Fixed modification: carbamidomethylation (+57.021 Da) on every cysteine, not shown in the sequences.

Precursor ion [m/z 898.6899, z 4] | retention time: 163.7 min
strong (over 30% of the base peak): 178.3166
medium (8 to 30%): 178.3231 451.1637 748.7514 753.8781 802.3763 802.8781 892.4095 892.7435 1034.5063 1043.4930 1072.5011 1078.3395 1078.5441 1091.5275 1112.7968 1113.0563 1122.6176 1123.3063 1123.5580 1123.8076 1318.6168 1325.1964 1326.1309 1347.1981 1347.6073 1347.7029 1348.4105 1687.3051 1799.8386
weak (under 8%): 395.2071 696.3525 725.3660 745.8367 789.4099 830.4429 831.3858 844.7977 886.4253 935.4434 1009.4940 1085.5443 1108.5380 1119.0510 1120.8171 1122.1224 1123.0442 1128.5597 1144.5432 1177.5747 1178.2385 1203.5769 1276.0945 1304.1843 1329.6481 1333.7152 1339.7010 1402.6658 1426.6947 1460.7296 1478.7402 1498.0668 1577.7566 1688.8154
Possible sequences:
#1 TTDYKDLDVDVASYAIDSLGAGVNVGYPISETSR [0.90]
PTMs: none; Elemental formula: C156H243N39O58; Monoisotopic mass: 3590.7264 Da; Precursor mass error: +1.1 ppm; Intensity explained: 20%; Backbone bonds with an ion: 9 of 33; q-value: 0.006; Neutral mass: 3590.730 Da
Matched peaks: 395.2071 = y7++; 725.3660 = y14++; 753.8781 = y15++; 789.4099 = y7; 802.3763 = c14++; 802.8781 = c14++ isotope; 935.4434 = y8-NH3; 1009.4940 = y9; 1043.4930 = b19++; 1091.5275 = y10-NH3; 1128.5597 = y22++; 1144.5432 = c22++; 1318.6168 = b12-H2O; 1426.6947 = z28++; 1687.3051 = z32++

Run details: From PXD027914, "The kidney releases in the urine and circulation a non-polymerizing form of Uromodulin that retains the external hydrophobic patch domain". The sample: organism: Homo sapiens; method: Orbitrap Fusion Lumos, trypsin digest, EThcD. Proteins were cut into peptides with trypsin. For these spectra the fragmentation method was EThcD.